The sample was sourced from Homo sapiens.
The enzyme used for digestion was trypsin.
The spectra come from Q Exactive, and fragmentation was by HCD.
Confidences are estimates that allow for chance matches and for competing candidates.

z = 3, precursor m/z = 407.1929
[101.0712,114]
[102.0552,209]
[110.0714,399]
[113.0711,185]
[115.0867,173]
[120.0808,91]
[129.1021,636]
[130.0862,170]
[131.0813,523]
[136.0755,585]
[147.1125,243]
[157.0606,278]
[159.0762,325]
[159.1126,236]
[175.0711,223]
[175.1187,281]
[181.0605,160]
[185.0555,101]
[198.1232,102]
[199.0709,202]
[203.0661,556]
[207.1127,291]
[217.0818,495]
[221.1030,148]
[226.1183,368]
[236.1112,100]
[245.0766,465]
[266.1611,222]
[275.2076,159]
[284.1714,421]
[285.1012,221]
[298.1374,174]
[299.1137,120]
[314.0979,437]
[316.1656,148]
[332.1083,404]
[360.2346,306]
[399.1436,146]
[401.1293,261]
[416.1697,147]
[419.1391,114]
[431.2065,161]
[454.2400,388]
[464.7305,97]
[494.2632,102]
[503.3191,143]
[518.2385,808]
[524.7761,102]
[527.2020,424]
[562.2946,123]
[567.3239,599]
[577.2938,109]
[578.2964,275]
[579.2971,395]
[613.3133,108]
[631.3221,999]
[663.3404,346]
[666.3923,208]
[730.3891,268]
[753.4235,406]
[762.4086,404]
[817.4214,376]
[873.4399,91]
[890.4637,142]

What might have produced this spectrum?
1. ASDESVLSM(ox)HK (0.99)

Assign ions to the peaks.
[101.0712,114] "?"
[102.0552,209] "imm. E"
[110.0714,399] "imm. H"
[113.0711,185] "?"
[115.0867,173] "?"
[120.0808,91] "?"
[129.1021,636] "y1-H2O+"
[130.0862,170] "y1-NH3+"
[131.0813,523] "a2+"
[136.0755,585] "?"
[147.1125,243] "y1+"
[157.0606,278] "?"
[159.0762,325] "b2+"
[159.1126,236] "?"
[175.0711,223] "?"
[175.1187,281] "?"
[181.0605,160] "?"
[185.0555,101] "?"
[198.1232,102] "?"
[199.0709,202] "?"
[203.0661,556] "?"
[207.1127,291] "?"
[217.0818,495] "?"
[221.1030,148] "?"
[226.1183,368] "?"
[236.1112,100] "?"
[245.0766,465] "?"
[266.1611,222] "y2-H2O+"
[275.2076,159] "?"
[284.1714,421] "y2+"
[285.1012,221] "?"
[298.1374,174] "?"
[299.1137,120] "?"
[314.0979,437] "int(SDE-H2O)"
[316.1656,148] "y5++"
[332.1083,404] "int(SDE)"
[360.2346,306] "?"
[399.1436,146] "?"
[401.1293,261] "?"
[416.1697,147] "?"
[419.1391,114] "int(SDES)"
[431.2065,161] "y3+"
[454.2400,388] "y4-CH4SO+"
[464.7305,97] "y8-H2O++"
[494.2632,102] "?"
[503.3191,143] "?"
[518.2385,808] "y4+"
[524.7761,102] "?"
[527.2020,424] "?"
[562.2946,123] "?"
[567.3239,599] "y5-CH4SO+"
[577.2938,109] "?"
[578.2964,275] "?"
[579.2971,395] "?"
[613.3133,108] "y5-H2O+"
[631.3221,999] "y5+"
[663.3404,346] "?"
[666.3923,208] "y6-CH4SO+"
[730.3891,268] "y6+"
[753.4235,406] "y7-CH4SO+"
[762.4086,404] "?"
[817.4214,376] "y7+"
[873.4399,91] "?"
[890.4637,142] "?"

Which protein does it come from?
Bifunctional epoxide hydrolase 2 (EPHX2, P34913), residues 411 to 421.

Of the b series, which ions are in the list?
b2.

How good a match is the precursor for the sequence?
The computed m/z is 407.1923; the error is therefore +1.5 ppm.